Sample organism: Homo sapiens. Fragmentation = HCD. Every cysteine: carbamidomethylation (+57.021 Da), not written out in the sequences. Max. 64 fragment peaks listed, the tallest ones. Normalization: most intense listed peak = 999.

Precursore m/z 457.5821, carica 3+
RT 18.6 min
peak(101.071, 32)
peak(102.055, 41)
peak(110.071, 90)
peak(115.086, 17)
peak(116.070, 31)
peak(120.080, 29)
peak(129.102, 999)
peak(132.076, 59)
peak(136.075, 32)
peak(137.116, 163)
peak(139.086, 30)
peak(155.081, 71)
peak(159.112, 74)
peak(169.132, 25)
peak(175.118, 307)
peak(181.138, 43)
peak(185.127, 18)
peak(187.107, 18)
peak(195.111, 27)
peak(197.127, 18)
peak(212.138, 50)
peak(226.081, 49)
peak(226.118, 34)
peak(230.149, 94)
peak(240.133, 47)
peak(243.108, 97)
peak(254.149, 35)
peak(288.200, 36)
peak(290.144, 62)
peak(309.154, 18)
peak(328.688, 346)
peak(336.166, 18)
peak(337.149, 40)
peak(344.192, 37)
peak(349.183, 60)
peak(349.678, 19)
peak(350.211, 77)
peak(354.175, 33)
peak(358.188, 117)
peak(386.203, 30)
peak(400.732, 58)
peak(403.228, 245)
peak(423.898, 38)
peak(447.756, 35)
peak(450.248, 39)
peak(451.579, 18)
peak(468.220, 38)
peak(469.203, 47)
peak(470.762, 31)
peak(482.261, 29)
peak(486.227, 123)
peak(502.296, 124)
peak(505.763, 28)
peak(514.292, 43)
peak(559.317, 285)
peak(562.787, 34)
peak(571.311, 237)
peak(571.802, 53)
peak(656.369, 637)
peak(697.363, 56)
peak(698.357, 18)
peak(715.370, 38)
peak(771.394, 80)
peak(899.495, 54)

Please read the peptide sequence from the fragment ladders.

The precursor sits at m/z 457.5821 with charge 3+, so the neutral mass is 1369.724 Da.

y series from the C-terminal end, starting value H2O + H+ (19.018):
y1 175.118: +156.100 = R
y2 290.144: +115.026 = D
y3 403.228: +113.084 = L/I
y4 502.296: +99.068 = V
y5 559.317: +57.021 = G
y6 656.369: +97.052 = P
y7 771.394: +115.025 = D
y8 899.495: +128.101 = K
Taking the last y ion from MH+ leaves 471.24 = a gap, not read here

b ions in order from the N-terminus, measured from a proton (1.007):
b2 230.149: +229.142 = a mass that would fit K + T
b3 344.192: +114.043 = N
b ion 715.370: +371.178 = a gap, not read here

Between the cleavages of b 344.192 and y 899.495, by the precursor mass: 128.05 = Q

Together the steps give <gap 229.142>NQKDPGVLDR, with each open stretch written as its mass. L is written for L/I.

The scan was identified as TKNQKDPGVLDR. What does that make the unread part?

TK weighs 229.143, for the gap of 229.142.
The whole peptide comes to 1369.731 Da, against 1369.724 measured.

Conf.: confident, 99%
Peak annotations:
Imm-Q 101.07
internal PG 155.08
y1+ 175.12
b2-H2O+ 212.14
b2+ 230.15
internal NQ 243.11
internal PGV 254.15
y2+ 290.14
y6++ 328.69
b3+ 344.19
b6-H2O++ 349.18
b6-NH3++ 349.68
b6++ 358.19
y7++ 386.20
y3+ 403.23
y11+++ 423.90
y8++ 450.25
p-H2O+++ 451.58
internal PGVLD 482.26
internal NQKD 486.23
y4+ 502.30
y9-NH3++ 505.76
y5+ 559.32
y10-NH3++ 562.79
y6+ 656.37
b6-H2O+ 697.36
b6+ 715.37
y7+ 771.39
y8+ 899.50